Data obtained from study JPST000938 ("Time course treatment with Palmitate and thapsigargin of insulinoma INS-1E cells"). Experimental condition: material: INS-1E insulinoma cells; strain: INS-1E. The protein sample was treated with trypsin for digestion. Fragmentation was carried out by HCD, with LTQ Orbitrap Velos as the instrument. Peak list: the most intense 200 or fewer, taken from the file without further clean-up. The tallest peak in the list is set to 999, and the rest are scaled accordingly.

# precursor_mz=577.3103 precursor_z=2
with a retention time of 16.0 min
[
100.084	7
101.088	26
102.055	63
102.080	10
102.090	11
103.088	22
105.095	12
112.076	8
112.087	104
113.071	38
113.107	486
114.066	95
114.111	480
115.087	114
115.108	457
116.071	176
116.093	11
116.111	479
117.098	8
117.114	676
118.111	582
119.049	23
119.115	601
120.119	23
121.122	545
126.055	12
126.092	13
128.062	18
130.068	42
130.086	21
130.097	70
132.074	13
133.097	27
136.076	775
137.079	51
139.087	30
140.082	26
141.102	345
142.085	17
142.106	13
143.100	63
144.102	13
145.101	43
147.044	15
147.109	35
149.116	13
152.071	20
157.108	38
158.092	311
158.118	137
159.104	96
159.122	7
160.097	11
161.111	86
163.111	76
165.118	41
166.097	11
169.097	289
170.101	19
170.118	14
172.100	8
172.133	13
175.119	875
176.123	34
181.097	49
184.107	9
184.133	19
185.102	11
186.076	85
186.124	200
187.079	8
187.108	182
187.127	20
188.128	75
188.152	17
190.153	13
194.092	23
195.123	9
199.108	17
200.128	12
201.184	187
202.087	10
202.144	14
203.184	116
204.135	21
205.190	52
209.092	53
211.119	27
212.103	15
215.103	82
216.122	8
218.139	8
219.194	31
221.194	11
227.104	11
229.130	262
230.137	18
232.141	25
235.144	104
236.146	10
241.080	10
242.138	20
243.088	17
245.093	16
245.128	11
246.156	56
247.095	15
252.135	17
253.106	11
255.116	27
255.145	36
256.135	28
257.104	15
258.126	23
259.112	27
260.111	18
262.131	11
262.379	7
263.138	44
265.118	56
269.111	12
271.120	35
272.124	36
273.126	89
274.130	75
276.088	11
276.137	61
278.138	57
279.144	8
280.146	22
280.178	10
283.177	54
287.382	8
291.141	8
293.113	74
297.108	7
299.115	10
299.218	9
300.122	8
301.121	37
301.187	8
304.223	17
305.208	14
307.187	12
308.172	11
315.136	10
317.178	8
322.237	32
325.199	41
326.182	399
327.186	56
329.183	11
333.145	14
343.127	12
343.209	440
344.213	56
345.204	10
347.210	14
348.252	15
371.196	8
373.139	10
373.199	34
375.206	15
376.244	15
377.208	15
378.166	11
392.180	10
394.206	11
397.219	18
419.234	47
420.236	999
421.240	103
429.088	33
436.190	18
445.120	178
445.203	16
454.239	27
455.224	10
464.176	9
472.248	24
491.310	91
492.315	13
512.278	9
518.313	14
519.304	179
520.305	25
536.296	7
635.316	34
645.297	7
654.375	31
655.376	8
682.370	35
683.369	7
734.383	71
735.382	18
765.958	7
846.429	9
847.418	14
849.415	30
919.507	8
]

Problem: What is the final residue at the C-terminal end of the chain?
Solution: Arginine, i.e. R.

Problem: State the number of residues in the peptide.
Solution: Length: 7 residues.

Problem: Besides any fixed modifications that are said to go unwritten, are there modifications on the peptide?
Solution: Yes, this peptide has an iTRAQ 8-plex tag on the N-terminus.

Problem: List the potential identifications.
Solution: {"(itraq8)-DVYEPAR": 0.99}

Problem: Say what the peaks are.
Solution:
- 420.236: b1
- 175.119: y1
- 136.076: imm Y
- 117.114: tag reporter
- 119.115: tag reporter
- 118.111: tag reporter
- 121.122: tag reporter
- 113.107: tag reporter
- 114.111: tag reporter
- 116.111: tag reporter
- 115.108: tag reporter
- 343.209: y3
- 326.182: y3-NH3
- 141.102: internal PA-CO
- 158.092: y1-NH3
- 169.097: internal PA
- 229.130: y2-NH3
- 519.304: b2
- 112.087: imm R-NH3
- 235.144: internal VY-CO
- 421.240: b1 13C
- 491.310: a2
- 293.113: internal YE
- 734.383: y6
- 102.055: imm E
- 246.156: y2
- 327.186: y3-NH3 13C
- 344.213: y3 13C
- 265.118: internal YE-CO
- 209.092: internal EP-H2O
- 137.079: imm Y 13C
- 263.138: internal VY
- 325.199: y3-H2O
- 157.108: y1-H2O
- 682.370: b3
- 635.316: y5
- 176.123: y1 13C
- 654.375: a3
- 454.239: y4-H2O
- 520.305: b2 13C
- 472.248: y4
- 120.119: tag reporter
- 170.101: internal PA 13C
- 230.137: y2-NH3 13C
- 735.382: y6 13C
- 199.108: internal EP-CO
- 305.208: tag ion
- 492.315: a2 13C
- 142.106: internal PA-CO 13C
- 227.104: internal EP
- 392.180: internal VYE
- 455.224: y4-NH3
- 236.146: internal VY-CO 13C
- 655.376: a3 13C
- 683.369: b3 13C

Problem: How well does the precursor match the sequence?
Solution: The computed m/z is 577.3114; the error is therefore -1.9 ppm.

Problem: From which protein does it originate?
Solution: ADP-ribosylhydrolase ARH3 (Adprs, F7FP45, Rattus norvegicus), residues 140 to 146.

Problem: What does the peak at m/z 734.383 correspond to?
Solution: m/z 734.383 = y6; the last 6 residues (VYEPAR), charge 1+.